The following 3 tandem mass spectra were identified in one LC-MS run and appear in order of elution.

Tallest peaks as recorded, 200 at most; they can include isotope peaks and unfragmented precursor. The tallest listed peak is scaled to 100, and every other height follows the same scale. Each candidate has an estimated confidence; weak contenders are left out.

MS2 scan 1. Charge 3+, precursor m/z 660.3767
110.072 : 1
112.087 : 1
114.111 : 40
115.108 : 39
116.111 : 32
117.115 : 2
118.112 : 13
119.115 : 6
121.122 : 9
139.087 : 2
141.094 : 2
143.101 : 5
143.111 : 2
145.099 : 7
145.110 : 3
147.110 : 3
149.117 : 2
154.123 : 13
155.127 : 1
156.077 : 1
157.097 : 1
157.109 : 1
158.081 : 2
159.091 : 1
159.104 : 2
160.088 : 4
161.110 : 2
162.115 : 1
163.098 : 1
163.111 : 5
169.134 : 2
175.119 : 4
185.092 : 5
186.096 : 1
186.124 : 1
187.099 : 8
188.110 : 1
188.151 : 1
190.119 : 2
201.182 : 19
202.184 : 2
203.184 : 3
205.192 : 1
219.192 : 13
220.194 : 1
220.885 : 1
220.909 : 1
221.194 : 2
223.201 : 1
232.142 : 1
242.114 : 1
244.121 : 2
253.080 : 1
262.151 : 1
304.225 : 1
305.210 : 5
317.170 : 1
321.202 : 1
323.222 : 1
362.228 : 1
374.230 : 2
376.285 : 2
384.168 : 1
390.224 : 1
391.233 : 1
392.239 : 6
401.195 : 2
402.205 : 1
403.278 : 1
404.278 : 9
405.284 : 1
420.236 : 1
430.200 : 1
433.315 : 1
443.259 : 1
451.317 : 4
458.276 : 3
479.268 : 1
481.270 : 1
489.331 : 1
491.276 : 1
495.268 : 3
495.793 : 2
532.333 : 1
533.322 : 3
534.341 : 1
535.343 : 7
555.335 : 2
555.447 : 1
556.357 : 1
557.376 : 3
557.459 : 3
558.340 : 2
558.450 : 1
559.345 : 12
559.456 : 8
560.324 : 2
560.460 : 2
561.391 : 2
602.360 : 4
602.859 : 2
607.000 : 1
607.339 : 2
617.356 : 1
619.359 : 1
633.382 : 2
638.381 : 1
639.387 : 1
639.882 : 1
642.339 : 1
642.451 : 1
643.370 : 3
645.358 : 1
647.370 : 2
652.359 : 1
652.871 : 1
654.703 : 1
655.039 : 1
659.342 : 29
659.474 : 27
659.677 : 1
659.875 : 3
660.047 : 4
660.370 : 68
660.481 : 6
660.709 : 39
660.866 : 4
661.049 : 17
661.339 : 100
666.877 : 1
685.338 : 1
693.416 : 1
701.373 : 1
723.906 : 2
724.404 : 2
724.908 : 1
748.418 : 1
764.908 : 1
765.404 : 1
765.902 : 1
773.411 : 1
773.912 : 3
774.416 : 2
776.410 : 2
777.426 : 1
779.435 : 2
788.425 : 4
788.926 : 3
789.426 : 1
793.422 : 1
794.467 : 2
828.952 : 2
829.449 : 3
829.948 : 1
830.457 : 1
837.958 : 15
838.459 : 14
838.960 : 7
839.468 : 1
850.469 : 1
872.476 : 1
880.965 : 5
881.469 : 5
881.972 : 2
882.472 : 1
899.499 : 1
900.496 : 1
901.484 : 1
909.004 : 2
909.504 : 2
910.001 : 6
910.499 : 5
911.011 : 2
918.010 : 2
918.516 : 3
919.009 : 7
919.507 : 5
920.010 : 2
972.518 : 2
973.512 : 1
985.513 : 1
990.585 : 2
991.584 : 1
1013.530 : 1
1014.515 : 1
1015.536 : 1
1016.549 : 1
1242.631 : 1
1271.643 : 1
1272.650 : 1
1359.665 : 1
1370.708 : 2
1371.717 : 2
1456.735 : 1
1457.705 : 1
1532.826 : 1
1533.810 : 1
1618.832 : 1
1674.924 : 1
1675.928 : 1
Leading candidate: [+304.2054]-VENEGRPVTNQK[+304.2054]
P(correct): 90%
Calculated monoisotopic mass: 1978.1057 Da
Species: Penaeus vannamei
Neutral mass: 1978.108 Da
Explained peaks: 112.087 = R-NH3 immonium; 114.111 = tag reporter; 115.108 = tag reporter; 116.111 = tag reporter; 117.115 = tag reporter; 118.112 = tag reporter; 119.115 = tag reporter; 121.122 = tag reporter; 305.210 = cleaved tag; 376.285 = a1; 404.278 = b1; 405.284 = b1 isotope; 451.317 = y1; 495.268 = b6²⁺; 495.793 = y6²⁺; 533.322 = b2; 602.360 = y8²⁺; 602.859 = y8²⁺ isotope; 647.370 = b3; 654.703 = p-NH3³⁺; 655.039 = p-NH3³⁺ isotope; 666.877 = y9²⁺; 693.416 = y3; 723.906 = y10²⁺; 724.404 = y10²⁺ isotope; 724.908 = y10²⁺ 2nd isotope; 748.418 = a4; 764.908 = b11²⁺; 765.404 = b11²⁺ isotope; 765.902 = b11²⁺ 2nd isotope; 776.410 = b4; 788.425 = y11²⁺; 788.926 = y11²⁺ isotope; 789.426 = y11²⁺ 2nd isotope; 794.467 = y4; 972.518 = b6-NH3; 990.585 = y6; 991.584 = y6 isotope

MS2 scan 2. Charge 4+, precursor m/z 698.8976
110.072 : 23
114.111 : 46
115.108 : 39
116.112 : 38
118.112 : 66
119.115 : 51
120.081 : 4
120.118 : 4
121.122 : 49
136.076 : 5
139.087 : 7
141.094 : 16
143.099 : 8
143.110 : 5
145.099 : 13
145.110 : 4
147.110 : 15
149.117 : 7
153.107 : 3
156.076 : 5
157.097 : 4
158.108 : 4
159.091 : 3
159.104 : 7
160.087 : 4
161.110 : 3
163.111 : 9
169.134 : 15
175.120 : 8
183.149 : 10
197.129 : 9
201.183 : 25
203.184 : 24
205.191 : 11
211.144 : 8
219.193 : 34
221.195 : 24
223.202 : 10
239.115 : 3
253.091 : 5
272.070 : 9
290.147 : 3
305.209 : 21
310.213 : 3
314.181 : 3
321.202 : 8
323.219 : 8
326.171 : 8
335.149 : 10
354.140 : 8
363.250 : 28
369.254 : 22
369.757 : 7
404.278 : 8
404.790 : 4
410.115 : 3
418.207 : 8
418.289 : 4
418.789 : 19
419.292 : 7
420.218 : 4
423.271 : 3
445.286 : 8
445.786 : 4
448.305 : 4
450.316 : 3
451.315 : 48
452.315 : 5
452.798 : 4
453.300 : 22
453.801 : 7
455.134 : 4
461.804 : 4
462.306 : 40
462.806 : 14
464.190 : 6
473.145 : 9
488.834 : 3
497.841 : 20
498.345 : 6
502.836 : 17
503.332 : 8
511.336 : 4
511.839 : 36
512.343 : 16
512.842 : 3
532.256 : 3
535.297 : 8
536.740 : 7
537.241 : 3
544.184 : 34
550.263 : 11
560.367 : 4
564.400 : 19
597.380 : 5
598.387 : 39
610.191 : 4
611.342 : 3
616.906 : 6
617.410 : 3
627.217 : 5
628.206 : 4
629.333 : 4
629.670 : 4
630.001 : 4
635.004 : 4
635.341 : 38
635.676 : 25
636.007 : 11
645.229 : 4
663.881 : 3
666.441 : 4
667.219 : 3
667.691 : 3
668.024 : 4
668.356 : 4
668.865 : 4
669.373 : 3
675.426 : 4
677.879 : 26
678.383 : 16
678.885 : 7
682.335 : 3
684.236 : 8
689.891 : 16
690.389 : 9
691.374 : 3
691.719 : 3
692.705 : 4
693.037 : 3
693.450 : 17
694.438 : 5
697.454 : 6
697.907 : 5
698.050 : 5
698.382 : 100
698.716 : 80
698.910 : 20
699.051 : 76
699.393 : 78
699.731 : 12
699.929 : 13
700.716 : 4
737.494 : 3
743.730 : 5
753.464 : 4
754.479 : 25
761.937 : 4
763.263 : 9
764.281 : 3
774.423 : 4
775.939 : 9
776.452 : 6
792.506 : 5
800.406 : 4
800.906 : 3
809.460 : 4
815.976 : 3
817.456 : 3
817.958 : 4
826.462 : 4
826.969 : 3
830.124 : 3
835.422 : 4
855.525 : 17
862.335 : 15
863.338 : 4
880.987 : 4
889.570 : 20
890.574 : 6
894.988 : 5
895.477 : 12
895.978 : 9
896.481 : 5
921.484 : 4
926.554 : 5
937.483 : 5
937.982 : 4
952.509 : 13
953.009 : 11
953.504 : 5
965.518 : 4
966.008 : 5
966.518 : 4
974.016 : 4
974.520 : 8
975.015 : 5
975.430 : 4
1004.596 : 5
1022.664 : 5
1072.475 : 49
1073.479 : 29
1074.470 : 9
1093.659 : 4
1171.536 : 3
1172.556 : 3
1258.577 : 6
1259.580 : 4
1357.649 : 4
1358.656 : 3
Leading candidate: [+304.2054]-TEWNSK[+304.2054]PVTHDPVEIK[+304.2054]
P(correct): 99%
Calculated monoisotopic mass: 2791.5637 Da
Species: Penaeus vannamei
Neutral mass: 2791.561 Da
Explained peaks: 110.072 = H immonium; 114.111 = tag reporter; 115.108 = tag reporter; 116.112 = tag reporter; 118.112 = tag reporter; 119.115 = tag reporter; 120.118 = tag reporter; 121.122 = tag reporter; 159.091 = W immonium; 326.171 = int PVE; 354.140 = int THD; 445.286 = y5²⁺; 445.786 = y5²⁺ isotope; 451.315 = y1; 452.315 = y1 isotope; 535.297 = b2; 550.263 = int PVTHD; 564.400 = y2; 635.341 = b11³⁺; 635.676 = b11³⁺ isotope; 636.007 = b11³⁺ 2nd isotope; 667.691 = b12³⁺; 668.024 = b12³⁺ isotope; 668.356 = b12³⁺ 2nd isotope; 675.426 = y3-H2O; 677.879 = b6²⁺; 678.383 = b6²⁺ isotope; 678.885 = b6²⁺ 2nd isotope; 693.450 = y3; 700.716 = b13³⁺; 743.730 = b14³⁺; 775.939 = b8²⁺; 792.506 = y4; 817.456 = b9-H2O²⁺; 817.958 = b9-NH3²⁺; 826.462 = b9²⁺; 826.969 = b9²⁺ isotope; 835.422 = b4; 889.570 = y5; 890.574 = y5 isotope; 894.988 = b10²⁺; 952.509 = b11²⁺; 953.009 = b11²⁺ isotope; 953.504 = b11²⁺ 2nd isotope; 1004.596 = y6

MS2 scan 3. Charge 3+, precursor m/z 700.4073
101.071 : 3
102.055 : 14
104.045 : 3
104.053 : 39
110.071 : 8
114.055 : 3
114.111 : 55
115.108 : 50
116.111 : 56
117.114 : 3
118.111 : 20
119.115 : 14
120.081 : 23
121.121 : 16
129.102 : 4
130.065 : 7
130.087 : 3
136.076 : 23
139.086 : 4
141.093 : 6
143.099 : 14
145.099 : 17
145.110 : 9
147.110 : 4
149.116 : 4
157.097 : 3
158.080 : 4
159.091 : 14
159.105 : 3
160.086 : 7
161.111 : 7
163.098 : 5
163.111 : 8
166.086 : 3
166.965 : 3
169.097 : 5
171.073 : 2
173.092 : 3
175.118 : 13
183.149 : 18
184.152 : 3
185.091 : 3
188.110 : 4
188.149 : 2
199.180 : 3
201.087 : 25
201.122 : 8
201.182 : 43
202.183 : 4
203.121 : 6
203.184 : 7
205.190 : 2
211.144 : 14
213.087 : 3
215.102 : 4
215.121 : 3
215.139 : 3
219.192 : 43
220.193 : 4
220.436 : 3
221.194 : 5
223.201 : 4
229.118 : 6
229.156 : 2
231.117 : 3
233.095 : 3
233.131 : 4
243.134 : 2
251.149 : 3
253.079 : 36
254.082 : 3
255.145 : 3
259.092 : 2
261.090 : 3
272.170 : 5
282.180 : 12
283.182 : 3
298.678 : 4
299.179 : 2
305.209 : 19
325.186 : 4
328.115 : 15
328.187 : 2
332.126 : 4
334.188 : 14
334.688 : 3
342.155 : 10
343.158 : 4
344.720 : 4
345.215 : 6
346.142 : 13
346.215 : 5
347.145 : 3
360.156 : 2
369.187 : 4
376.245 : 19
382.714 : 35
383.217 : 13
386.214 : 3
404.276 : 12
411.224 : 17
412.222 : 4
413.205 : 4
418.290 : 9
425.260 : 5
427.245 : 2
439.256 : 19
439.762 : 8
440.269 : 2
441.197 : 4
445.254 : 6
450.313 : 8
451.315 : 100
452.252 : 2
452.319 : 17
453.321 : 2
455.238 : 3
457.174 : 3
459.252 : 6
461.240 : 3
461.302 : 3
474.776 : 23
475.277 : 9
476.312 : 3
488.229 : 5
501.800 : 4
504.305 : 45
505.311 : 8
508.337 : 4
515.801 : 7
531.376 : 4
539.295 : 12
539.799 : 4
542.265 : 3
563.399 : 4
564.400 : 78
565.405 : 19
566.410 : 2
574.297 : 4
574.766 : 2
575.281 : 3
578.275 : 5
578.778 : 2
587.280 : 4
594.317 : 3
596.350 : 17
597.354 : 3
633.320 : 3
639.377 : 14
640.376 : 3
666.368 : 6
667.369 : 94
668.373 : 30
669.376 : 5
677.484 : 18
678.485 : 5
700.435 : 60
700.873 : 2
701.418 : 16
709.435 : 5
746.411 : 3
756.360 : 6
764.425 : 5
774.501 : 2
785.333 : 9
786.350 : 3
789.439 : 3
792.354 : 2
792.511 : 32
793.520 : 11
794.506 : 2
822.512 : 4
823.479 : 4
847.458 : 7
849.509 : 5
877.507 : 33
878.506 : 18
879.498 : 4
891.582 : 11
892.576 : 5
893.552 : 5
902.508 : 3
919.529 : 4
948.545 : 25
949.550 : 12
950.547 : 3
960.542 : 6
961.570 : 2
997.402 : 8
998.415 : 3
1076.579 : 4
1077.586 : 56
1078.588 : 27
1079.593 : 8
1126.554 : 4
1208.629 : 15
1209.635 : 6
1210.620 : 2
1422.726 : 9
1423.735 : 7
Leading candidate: [+304.2054]-AQYPIAEMVDILK[+304.2054]
P(correct): 99%
Calculated monoisotopic mass: 2098.1958 Da
Neutral mass: 2098.200 Da
Explained peaks: 101.071 = Q immonium; 102.055 = E immonium; 104.053 = M immonium; 114.111 = tag reporter; 115.108 = tag reporter; 116.111 = tag reporter; 117.114 = tag reporter; 118.111 = tag reporter; 119.115 = tag reporter; 121.121 = tag reporter; 136.076 = Y immonium; 173.092 = int AE-CO; 183.149 = int PI-CO; 184.152 = int PI-CO isotope; 201.087 = int AE; 201.122 = int DI-CO; 203.121 = int MV-CO; 211.144 = int PI; 215.102 = int VD; 229.118 = int DI; 231.117 = int MV; 233.095 = int EM-CO; 261.090 = int EM; 282.180 = int PIA; 283.182 = int PIA isotope; 305.209 = cleaved tag; 328.187 = int VDI; 332.126 = int AEM; 346.142 = int MVD; 347.145 = int MVD isotope; 360.156 = int EMV; 376.245 = b1; 411.224 = int PIAE; 451.315 = y1; 452.319 = y1 isotope; 453.321 = y1 2nd isotope; 476.312 = a2; 504.305 = b2; 505.311 = b2 isotope; 542.265 = int PIAEM; 564.400 = y2; 565.405 = y2 isotope; 566.410 = y2 2nd isotope; 639.377 = a3; 640.376 = a3 isotope; 667.369 = b3; 668.373 = b3 isotope; 669.376 = b3 2nd isotope; 677.484 = y3; 678.485 = y3 isotope; 746.411 = b4-H2O; 764.425 = b4; 774.501 = y4-H2O; 789.439 = y11-H2O²⁺; 792.511 = y4; 793.520 = y4 isotope; 849.509 = a5; 877.507 = b5; 878.506 = b5 isotope; 891.582 = y5; 948.545 = b6; 949.550 = b6 isotope; 950.547 = b6 2nd isotope; 1077.586 = b7; 1078.588 = b7 isotope; 1079.593 = b7 2nd isotope; 1208.629 = b8; 1209.635 = b8 isotope; 1422.726 = b10; 1423.735 = b10 isotope

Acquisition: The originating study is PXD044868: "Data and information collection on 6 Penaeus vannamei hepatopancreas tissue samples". Species sampled: Penaeus vannamei. Proteins were proteolysed with trypsin. The data come from Q Exactive HF.